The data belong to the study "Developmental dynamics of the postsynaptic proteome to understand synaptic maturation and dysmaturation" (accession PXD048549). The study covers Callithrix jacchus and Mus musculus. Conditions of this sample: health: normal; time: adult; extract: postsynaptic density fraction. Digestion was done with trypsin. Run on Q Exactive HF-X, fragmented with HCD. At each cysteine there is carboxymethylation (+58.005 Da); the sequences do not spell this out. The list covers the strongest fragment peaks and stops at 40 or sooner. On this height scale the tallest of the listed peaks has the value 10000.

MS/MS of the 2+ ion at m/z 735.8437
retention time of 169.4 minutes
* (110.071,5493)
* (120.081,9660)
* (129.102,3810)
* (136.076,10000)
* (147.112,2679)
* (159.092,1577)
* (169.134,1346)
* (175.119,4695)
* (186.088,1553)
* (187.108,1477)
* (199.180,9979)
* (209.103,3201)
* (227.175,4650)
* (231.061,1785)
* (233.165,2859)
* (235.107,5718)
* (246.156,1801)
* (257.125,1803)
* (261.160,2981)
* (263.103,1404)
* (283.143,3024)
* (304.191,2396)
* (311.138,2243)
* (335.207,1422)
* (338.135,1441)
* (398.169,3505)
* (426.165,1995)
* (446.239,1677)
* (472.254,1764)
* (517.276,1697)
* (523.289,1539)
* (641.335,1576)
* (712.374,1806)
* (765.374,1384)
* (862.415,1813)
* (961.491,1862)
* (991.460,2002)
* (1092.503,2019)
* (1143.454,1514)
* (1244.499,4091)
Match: LLTDCNTETFQK (fairly confident, 90%)
Formula: C62H99N15O24S; Theoretical neutral mass: 1469.6708 Da; Error: +1.4 ppm; Bond coverage: 4 of 11; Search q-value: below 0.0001; Protein: Vacuolar protein sorting-associated protein 53 homolog (VPS53, U3CJD7); Observed mass: 1469.673 Da
Assigned peaks:
147.112: y_1
523.289: y_4
1143.454: y_9
1244.499: y_10
227.175: b_2
129.102: y_1-H2O
199.180: a_2
120.081: F immonium